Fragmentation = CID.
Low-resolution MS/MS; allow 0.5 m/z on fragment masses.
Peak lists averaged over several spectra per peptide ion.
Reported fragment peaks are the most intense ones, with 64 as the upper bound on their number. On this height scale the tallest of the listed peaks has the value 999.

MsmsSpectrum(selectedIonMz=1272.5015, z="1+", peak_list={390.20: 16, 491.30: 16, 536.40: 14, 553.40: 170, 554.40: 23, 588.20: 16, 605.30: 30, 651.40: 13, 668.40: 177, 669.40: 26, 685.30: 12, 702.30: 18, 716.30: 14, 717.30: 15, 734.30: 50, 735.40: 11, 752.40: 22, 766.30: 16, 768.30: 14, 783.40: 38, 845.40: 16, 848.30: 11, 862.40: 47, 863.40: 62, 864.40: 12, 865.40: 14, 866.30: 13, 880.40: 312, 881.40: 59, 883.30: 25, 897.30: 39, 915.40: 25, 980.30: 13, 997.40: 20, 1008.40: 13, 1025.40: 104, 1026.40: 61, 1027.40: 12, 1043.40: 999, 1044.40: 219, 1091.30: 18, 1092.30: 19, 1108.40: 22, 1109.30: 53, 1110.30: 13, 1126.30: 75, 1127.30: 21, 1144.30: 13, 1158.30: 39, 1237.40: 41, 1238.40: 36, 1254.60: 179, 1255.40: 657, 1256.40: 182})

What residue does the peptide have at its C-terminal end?
Lysine, symbol K.

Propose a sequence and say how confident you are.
{"NDYPDDYNEK": "almost certain"}

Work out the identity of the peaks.
y8	1043.40
parent-NH3	1255.40
y7	880.40
y8+i	1044.40
parent-H2O	1254.60
y5	668.40
y4	553.40
y8-H2O	1025.40
y8-H2O+i	1026.40
y7+i	881.40
y6	783.40
y5+i	669.40
y4+i	554.40
b9-H2O	1108.40

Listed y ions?
y4, y5, y6, y7 and y8.